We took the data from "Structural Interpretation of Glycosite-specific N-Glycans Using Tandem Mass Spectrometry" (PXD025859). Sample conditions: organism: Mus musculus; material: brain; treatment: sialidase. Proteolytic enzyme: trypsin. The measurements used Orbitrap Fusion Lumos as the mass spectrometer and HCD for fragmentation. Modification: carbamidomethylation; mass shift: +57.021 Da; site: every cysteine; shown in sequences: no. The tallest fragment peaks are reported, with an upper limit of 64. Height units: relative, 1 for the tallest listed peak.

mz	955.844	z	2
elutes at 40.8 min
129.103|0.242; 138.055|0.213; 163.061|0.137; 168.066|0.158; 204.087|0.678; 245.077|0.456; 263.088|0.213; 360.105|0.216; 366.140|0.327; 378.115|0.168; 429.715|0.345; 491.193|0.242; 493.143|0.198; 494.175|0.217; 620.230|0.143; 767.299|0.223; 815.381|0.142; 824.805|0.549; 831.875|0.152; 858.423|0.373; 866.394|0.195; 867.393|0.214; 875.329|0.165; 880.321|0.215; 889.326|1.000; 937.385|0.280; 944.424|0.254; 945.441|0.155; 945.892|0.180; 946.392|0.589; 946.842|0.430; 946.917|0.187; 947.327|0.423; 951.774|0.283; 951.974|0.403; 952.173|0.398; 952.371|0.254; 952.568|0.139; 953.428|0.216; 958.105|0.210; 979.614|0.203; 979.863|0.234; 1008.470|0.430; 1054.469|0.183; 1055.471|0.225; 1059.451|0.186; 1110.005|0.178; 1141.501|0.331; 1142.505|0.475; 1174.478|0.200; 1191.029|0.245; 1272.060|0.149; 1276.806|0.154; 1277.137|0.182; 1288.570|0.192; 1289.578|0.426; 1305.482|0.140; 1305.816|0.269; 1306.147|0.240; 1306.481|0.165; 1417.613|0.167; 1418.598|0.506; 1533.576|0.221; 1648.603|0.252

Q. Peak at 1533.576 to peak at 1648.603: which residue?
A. The spacing comes out at 115.027. That corresponds to aspartate (D), residue mass 115.027.

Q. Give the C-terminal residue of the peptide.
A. D, that is, aspartate.

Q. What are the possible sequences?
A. VKLDEDDEDDDEDDED [99%]

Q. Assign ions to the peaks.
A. y2 = 263.088, y3 = 378.115, y4 = 493.143, b7 = 815.381, b8 = 944.424, b9 = 1059.451, b10 = 1174.478, b13 = 1533.576, b14 = 1648.603, b14(2+) = 824.805, b15(2+) = 889.326, y2-H2O = 245.077, y3-H2O = 360.105, b15-H2O(2+) = 880.321, parent-H2O(2+) = 946.842, parent-NH3(2+) = 947.327

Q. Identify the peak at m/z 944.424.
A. m/z 944.424 represents b8, namely the first 8 residues (VKLDEDDE), charge 1+.

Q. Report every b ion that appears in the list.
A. b7, b8, b9, b10, b13, b14 and b15.

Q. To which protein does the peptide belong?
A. Nucleophosmin (Npm1, Q61937, Mus musculus), residues 156 to 171.

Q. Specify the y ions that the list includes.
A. y2, y3 and y4.